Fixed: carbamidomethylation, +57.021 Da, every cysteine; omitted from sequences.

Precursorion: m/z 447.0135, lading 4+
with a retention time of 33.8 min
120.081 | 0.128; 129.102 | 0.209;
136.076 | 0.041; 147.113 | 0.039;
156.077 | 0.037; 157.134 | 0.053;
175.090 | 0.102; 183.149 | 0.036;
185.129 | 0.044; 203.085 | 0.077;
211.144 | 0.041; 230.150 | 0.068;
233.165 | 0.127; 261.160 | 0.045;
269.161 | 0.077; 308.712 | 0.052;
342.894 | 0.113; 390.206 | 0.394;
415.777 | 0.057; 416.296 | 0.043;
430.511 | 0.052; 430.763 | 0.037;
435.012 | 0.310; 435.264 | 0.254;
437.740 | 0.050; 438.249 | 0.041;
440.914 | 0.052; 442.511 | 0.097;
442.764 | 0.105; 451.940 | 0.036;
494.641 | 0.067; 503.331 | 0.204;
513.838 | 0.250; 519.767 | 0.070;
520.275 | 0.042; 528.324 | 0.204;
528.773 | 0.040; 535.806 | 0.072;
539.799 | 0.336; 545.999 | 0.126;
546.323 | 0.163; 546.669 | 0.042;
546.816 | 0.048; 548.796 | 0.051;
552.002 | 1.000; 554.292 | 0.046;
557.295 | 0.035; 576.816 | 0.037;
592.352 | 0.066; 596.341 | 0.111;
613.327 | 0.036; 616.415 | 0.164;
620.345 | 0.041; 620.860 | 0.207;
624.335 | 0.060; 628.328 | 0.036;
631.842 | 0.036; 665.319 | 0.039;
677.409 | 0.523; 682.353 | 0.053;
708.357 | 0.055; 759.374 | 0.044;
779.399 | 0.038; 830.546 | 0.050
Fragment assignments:
m/z 147.113: y1 +K
m/z 416.296: y3 +LR
m/z 503.331: y4 +S
m/z 616.415: y5 +L
m/z 308.712: y5++
m/z 830.546: y7 +TI
m/z 415.777: y7++
m/z 513.838: y9++ +PV
m/z 342.894: y9+++
m/z 677.409: y12++ +PTE
m/z 451.940: y12+++
m/z 494.641: y13+++ +K
m/z 528.324: y14+++ +T
m/z 552.002: y15+++ +A
m/z 203.085: b2 +MA
m/z 759.374: b7
m/z 528.773: b10++ +PVT
m/z 129.102: y1-H2O
m/z 519.767: b10-H2O++
m/z 175.090: a2
m/z 442.511: prec-H2O++++
m/z 230.150: int(TK)
m/z 442.764: prec-H2O++++ 13C
What it could be:
#1 MATKPTEPVTILSLRK | 99%
Modifications: none
Monoisotopic mass: 1784.0230 Da
Observed mass: 1784.025 Da
Order not fixed by the main ion series: P5-E7, P8-V9, L14-R15

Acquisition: Conditions of this sample: run type: standard. How were the ions fragmented? By HCD. No biological sample was used; the peptides were synthesised.